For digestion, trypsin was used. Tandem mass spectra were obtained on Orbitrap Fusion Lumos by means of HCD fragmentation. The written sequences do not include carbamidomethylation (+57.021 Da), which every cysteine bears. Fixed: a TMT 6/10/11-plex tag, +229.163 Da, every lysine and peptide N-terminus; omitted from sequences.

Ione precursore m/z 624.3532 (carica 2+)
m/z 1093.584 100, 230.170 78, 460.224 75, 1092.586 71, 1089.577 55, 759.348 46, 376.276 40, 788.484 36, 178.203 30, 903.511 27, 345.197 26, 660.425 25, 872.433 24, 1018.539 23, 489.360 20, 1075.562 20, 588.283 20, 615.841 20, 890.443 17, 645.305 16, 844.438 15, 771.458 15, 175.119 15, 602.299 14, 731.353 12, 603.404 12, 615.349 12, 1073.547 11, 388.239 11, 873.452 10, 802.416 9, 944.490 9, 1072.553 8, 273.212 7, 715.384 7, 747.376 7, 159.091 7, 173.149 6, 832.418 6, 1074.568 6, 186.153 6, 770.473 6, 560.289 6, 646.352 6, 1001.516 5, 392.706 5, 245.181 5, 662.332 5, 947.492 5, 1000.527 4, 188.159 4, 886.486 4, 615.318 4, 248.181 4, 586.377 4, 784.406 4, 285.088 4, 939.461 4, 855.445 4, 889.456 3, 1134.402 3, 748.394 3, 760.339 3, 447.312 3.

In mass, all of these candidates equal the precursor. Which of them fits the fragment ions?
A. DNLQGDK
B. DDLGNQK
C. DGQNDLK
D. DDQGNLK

D fits best. The matched b and y ions number 4 for A, 6 for B, 6 for C and 12 for D.

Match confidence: confident
Fragment ions: 230.17 cleaved tag | 345.20 b1 | 376.28 y1 | 460.22 b2 | 489.36 y2 | 560.29 a3 | 586.38 y3-NH3 | 588.28 b3 | 603.40 y3 | 615.35 p-H2O++ | 615.84 p-NH3++ | 645.31 b4 | 660.43 y4 | 731.35 a5 | 759.35 b5 | 771.46 y5-NH3 | 788.48 y5 | 844.44 a6 | 872.43 b6 | 886.49 y6-NH3 | 903.51 y6